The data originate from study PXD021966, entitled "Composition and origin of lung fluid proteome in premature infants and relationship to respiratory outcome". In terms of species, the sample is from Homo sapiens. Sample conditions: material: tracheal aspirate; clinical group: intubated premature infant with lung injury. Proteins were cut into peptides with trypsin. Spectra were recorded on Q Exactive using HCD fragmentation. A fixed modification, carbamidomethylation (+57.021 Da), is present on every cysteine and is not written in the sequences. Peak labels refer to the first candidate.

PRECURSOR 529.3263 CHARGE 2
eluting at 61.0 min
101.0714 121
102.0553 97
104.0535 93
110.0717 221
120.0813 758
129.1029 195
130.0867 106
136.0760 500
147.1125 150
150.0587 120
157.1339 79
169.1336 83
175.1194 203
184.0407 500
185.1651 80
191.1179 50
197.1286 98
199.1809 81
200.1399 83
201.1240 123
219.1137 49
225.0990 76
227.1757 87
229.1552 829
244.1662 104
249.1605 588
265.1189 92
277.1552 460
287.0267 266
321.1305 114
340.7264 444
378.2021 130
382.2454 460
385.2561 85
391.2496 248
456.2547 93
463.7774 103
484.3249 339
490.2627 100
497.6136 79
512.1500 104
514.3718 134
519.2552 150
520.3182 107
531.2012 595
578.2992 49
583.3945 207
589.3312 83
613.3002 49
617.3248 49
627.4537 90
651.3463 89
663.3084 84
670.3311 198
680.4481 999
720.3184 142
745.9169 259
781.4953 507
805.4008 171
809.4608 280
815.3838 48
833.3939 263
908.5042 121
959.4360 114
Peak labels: imm(Y) 136.0760 | int. PV-CO 169.1336 | y1 175.1194 | int. PV 197.1286 | a2 249.1605 | int. YT 265.1189 | b2 277.1552 | y6^2 340.7264 | b3 378.2021 | y7-H2O^2 382.2454 | y3 385.2561 | y7^2 391.2496 | y8-H2O^2 463.7774 | y4 484.3249 | precursor-H2O^2 520.3182 | y5 583.3945 | y6 680.4481 | y7 781.4953
Likeliest peptide: LYTPVVLPR
Estimated confidence: almost certain, 99%
Lower-ranked matches: none
PTMs: none
Mass error: +4.6 ppm
Backbone bonds with an ion: 6 of 8
Protein match: Angiotensinogen (AGT, P01019)
Neutral mass: 1056.638 Da
Termini: one end was not made by the enzyme